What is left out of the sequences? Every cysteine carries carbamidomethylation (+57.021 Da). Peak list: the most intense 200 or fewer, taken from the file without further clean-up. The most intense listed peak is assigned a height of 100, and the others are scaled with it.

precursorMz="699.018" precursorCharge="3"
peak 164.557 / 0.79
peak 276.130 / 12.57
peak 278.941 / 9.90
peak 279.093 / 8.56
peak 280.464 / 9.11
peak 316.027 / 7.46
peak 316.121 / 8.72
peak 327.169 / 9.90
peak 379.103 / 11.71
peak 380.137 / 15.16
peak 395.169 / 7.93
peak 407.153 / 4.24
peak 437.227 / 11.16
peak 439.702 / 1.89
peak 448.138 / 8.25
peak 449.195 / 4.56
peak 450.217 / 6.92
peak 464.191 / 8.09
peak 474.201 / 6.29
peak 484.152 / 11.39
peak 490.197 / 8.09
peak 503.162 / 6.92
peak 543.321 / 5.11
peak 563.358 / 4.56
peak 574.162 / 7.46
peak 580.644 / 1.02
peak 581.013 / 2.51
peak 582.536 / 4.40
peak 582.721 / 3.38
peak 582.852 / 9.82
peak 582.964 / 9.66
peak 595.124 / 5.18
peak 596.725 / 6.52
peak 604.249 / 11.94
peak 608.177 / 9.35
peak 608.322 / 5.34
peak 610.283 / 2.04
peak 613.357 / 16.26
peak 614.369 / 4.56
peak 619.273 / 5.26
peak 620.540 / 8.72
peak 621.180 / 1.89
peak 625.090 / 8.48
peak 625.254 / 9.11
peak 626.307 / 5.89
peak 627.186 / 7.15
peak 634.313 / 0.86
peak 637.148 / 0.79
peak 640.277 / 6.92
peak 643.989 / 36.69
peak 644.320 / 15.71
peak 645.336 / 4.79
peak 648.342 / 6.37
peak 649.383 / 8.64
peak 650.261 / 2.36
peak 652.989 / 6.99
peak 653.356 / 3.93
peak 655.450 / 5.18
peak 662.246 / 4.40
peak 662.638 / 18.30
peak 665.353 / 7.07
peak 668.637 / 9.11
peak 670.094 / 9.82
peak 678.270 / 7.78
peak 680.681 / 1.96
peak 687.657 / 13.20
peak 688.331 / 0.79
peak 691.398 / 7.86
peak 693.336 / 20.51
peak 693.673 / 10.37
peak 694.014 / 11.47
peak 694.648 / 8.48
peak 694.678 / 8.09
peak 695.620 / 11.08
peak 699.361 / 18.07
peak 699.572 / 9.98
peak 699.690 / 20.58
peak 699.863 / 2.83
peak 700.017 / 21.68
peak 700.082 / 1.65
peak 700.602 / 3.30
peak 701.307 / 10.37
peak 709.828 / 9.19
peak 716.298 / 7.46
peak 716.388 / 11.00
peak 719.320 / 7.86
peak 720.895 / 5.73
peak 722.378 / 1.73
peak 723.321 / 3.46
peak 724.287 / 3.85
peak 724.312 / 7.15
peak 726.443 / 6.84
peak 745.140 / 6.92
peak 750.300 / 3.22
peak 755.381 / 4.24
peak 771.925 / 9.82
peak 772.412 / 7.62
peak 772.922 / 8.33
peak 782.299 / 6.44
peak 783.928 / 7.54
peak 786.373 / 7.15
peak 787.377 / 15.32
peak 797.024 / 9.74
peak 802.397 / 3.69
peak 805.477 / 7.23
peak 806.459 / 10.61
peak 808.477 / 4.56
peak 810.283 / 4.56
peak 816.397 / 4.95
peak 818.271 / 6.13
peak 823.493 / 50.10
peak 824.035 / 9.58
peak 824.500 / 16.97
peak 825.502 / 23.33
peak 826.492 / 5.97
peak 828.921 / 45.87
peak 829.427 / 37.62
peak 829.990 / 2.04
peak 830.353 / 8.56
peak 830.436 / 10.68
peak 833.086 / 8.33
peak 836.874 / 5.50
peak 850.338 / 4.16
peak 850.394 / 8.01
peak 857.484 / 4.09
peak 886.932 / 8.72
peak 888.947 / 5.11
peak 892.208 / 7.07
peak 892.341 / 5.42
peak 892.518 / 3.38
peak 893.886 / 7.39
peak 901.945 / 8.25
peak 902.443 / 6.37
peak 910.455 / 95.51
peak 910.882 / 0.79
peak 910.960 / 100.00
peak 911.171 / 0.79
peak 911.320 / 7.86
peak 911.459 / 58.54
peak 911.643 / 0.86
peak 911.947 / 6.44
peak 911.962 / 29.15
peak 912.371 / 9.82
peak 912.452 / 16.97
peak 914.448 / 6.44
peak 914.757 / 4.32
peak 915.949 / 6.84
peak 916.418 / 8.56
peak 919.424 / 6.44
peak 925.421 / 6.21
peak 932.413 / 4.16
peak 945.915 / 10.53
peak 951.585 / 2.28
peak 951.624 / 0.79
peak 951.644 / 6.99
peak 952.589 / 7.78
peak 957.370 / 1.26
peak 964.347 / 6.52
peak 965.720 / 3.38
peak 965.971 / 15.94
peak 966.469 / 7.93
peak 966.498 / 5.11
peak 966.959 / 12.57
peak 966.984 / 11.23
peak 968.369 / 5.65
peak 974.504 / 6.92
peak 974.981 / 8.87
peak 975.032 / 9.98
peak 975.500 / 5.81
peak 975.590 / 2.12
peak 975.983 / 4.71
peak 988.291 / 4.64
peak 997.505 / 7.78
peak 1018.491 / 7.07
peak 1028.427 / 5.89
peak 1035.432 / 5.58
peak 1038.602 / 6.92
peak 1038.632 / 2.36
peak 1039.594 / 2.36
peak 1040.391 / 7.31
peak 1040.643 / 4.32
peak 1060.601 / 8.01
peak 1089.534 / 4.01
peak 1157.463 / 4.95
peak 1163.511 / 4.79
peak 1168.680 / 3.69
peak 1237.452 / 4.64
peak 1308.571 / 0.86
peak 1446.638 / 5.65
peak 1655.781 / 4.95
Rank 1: FQYDTLCESKPLAQGPLK
Estimated confidence: fairly confident
Also possible: n/a
Formula: C94H147N23O29S
Intensity explained: 35%
Measured neutral mass: 2094.032 Da
Stretches of unproven order: D4-T5, L6-E8, A13-L17
What each peak is: y(6)+ at 613.357, y(7)+ at 726.443, y(8)+ at 823.493, y(9)+ at 951.585, y(10)+ at 1038.632, y(13)++ at 720.895, y(15)++ at 828.921, y(16)++ at 910.455, y(17)++ at 974.504, b(2)+ at 276.130, b(17)++ at 974.981, y(8)-NH3+ at 806.459, y(16)-NH3++ at 901.945, b(8)-NH3+ at 1040.391, b(17)-H2O++ at 965.971, p-NH3+++ at 693.336, int YDT at 380.137, int QYD at 407.153, p-NH3+++ 13C at 693.673, p-NH3+++ 13C2 at 694.014, y(8)+ 13C at 824.500, y(15)++ 13C at 829.427, y(16)-NH3++ 13C at 902.443, y(16)++ 13C at 910.960, y(16)++ 13C2 at 911.459, y(16)++ 13C3 at 911.962, b(17)-H2O++ 13C at 966.469

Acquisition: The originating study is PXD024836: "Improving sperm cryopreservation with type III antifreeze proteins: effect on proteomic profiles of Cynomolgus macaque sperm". Washed sperm were sonicated in lysis buffer, and protein was quantified by BCA and digested with trypsin. Peptides were separated on a 25 cm C18 column with a nanoElute UHPLC and analysed label-free on a timsTOF Pro in PASEF mode. The sample: organism: Macaca fascicularis; material: sperm. Proteolysis: trypsin. Run on timsTOF Pro.